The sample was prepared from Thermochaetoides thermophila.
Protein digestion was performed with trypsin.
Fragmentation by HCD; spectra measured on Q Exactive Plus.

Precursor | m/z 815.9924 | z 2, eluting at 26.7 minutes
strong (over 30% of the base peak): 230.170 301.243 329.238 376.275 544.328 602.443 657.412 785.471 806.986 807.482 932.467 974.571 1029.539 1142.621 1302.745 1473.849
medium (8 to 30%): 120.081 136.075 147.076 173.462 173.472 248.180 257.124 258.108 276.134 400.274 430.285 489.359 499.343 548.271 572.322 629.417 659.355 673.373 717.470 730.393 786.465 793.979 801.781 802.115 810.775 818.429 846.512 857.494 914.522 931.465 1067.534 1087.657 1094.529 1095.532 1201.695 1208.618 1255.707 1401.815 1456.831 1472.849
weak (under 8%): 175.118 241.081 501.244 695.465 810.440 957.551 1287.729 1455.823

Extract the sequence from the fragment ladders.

For precursor m/z 815.9924 and charge 2+: neutral mass 1629.970 Da.

y ions, from the C-terminus, starting at water plus a proton (19.018):
y1 376.275: +357.257 = K(+229.16)
y2 489.359: +113.084 = L/I
y3 602.443: +113.084 = L/I
y4 717.470: +115.027 = D
y5 846.512: +129.042 = E
y6 974.571: +128.059 = Q
y7 1087.657: +113.086 = L/I
y8 1201.695: +114.038 = N
y9 1302.745: +101.050 = T
How far from the last y ion to MH+? 328.23 = V with the terminal +229.16

The b series is read from the N-terminus and starts from a proton (1.007):
b1 329.238: +328.231 = V with the terminal +229.16
b2 430.285: +101.047 = T
b3 544.328: +114.043 = N
b4 657.412: +113.084 = L/I
b5 785.471: +128.059 = Q
b7 1029.539: +244.068 = a mass that would fit D + E
b8 1142.621: +113.082 = L/I
b9 1255.707: +113.086 = L/I
Last b ion to MH+ minus water: 357.26 = K(+229.16)

Answer: the peptide is [+229.1629]-VTNLQEDLLK[+229.1629], with calculated mass 1629.971 Da. The mass differences alone cannot distinguish L from I.

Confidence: 99%
Assigned peaks: 376.275 -> y1+, 489.359 -> y2+, 602.443 -> y3+, 717.470 -> y4+, 846.512 -> y5+, 974.571 -> y6+, 1087.657 -> y7+, 1201.695 -> y8+, 1302.745 -> y9+, 329.238 -> b1+, 430.285 -> b2+, 544.328 -> b3+, 657.412 -> b4+, 785.471 -> b5+, 1029.539 -> b7+, 1142.621 -> b8+, 1255.707 -> b9+, 957.551 -> y6-NH3+, 301.243 -> a1+, 629.417 -> a4+, 806.986 -> precursor-H2O++, 807.482 -> precursor-NH3++, 258.108 -> QE internal, 230.170 -> whole tag